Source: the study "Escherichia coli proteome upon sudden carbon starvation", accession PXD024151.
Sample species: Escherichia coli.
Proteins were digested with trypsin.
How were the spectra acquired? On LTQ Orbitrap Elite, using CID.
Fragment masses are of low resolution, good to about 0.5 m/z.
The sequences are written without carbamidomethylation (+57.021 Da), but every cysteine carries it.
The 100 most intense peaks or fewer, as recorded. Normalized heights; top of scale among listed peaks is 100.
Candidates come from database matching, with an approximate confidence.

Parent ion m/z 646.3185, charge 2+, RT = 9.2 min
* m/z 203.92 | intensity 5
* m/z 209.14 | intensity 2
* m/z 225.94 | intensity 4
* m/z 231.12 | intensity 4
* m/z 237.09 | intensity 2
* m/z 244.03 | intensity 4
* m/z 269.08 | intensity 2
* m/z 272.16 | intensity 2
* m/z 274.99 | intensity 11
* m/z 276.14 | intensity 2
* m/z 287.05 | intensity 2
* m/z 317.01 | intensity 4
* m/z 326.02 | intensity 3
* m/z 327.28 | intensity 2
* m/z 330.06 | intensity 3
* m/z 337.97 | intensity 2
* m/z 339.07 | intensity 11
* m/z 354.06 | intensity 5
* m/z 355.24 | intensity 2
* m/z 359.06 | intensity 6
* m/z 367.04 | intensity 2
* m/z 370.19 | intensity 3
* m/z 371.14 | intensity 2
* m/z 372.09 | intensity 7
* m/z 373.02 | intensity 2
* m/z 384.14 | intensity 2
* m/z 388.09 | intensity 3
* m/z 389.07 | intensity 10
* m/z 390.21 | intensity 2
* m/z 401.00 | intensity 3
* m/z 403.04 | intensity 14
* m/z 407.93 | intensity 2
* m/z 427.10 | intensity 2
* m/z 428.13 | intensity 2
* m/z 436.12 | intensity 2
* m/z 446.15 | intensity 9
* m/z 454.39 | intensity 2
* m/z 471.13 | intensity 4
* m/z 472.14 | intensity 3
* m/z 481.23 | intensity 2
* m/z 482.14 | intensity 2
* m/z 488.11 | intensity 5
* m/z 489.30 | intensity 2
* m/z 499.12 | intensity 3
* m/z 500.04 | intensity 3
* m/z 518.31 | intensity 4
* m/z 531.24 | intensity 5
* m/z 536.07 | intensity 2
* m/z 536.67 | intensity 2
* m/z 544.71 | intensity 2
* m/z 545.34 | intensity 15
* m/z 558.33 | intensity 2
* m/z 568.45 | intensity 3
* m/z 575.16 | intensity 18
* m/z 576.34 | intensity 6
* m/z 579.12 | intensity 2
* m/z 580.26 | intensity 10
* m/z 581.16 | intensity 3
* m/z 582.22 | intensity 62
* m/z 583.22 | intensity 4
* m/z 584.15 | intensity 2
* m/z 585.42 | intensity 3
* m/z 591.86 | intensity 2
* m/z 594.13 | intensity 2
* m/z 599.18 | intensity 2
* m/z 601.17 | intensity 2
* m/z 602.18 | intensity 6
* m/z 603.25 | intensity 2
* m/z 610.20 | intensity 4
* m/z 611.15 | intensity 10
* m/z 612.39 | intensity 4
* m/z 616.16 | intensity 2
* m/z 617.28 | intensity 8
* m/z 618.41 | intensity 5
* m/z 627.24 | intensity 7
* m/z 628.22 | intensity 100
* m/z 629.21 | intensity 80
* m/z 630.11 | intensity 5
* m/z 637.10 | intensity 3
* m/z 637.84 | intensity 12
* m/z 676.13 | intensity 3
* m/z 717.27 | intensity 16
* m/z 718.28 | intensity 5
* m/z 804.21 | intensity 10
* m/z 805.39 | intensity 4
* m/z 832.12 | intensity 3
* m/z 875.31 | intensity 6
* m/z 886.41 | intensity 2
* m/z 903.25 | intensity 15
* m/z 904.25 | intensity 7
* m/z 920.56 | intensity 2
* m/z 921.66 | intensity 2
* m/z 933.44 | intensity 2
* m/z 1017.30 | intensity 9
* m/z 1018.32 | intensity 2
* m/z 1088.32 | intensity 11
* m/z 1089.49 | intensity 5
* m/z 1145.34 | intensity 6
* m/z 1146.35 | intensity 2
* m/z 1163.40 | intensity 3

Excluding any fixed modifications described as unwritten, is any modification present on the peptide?
None.

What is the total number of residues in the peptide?
12 amino acid residues.

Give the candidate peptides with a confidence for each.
{"SDRTDTQVNAGK": "99%"}

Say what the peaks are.
203.92  y2 +GK
274.99  y3 +A
389.07  y4 +N
488.11  y5 +V
616.16  y6 +Q
717.27  y7 +T
545.34  y10 2+ +RTD
359.06  b3 +SDR
575.16  b5 +TD
676.13  b6 +T
804.21  b7 +Q
403.04  b7 2+
903.25  b8 +V
1017.30  b9 +N
1088.32  b10 +A
1145.34  b11 +G
372.09  y4-NH3
471.13  y5-NH3
599.18  y6-NH3
875.31  a8
373.02  y4-NH3 isotope
390.21  y4 isotope
489.30  y5 isotope
576.34  b5 isotope
718.28  y7 isotope
805.39  b7 isotope
904.25  b8 isotope
1018.32  b9 isotope
1146.35  b11 isotope

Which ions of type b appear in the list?
b3, b5, b6, b7, b8, b9, b10 and b11.